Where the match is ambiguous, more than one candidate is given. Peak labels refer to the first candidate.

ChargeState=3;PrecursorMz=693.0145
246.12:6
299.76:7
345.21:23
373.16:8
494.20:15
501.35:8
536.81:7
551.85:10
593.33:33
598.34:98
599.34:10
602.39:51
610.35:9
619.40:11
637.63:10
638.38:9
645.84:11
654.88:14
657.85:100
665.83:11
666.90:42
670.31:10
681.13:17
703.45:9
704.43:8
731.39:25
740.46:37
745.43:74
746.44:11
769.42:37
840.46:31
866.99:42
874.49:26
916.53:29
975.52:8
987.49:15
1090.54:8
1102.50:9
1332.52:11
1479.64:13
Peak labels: 246.12: y(2) +AR; 345.21: y(3) +V; 501.35: y(5) +GV; 598.34: y(6) +P; 299.76: y(6) 2+; 745.43: y(7) +F; 373.16: y(7) 2+; 874.49: y(8) +E; 975.52: y(9) +T; 1090.54: y(10) +D; 619.40: y(11) 2+ +M[Oxidation]; 654.88: y(12) 2+ +A; 670.31: b(3) +[TMT6plex]-YNY; 769.42: b(4) +V; 840.46: b(5) +A; 987.49: b(6) +M[Oxidation]; 494.20: b(6) 2+; 1102.50: b(7) +D; 551.85: b(7) 2+; 602.39: b(8) 2+ +T; 1332.52: b(9) +E; 666.90: b(9) 2+; 1479.64: b(10) +F; 740.46: b(10) 2+; 866.99: b(13) 2+ +PGV; 916.53: b(14) 2+ +V; 536.81: y(10)-H2O 2+; 610.35: y(11)-H2O 2+; 645.84: y(12)-H2O 2+; 593.33: b(8)-H2O 2+; 657.85: b(9)-H2O 2+; 731.39: b(10)-H2O 2+; 599.34: y(6) 13C; 746.44: y(7) 13C
Candidate peptides:
* [TMT6plex]-YNYVAM[Oxidation]DTEFPGVVAR (prob. 0.99)
PTMs: a TMT 6/10/11-plex tag on the N-terminus and oxidation on M6; Elemental formula: C91[13C]4H142N21[15N]O28S; Precursor mass error: +1.3 ppm; Matched intensity: 93%; Cleavages seen: 11 of 15; Source protein: CCR4-NOT transcription complex subunit 7 (CNOT7, Q9UIV1); Residues: 34-49

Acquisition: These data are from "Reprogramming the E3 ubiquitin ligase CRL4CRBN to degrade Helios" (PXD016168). The sample was sourced from Homo sapiens. Experimental condition: run type: fraction series; strain: Jurkat; material: cells; health: T-cell acute lymphoblastic leukemia cell line; time: 4 hours; tmt channels: vehicle (DMSO) x3, ALV1 1 µM, ALV2 1 µM; fraction: 1. Digestion enzyme: trypsin. Run on Orbitrap Fusion Lumos, fragmented with CID. MS2 resolution: low (0.5 m/z tolerance).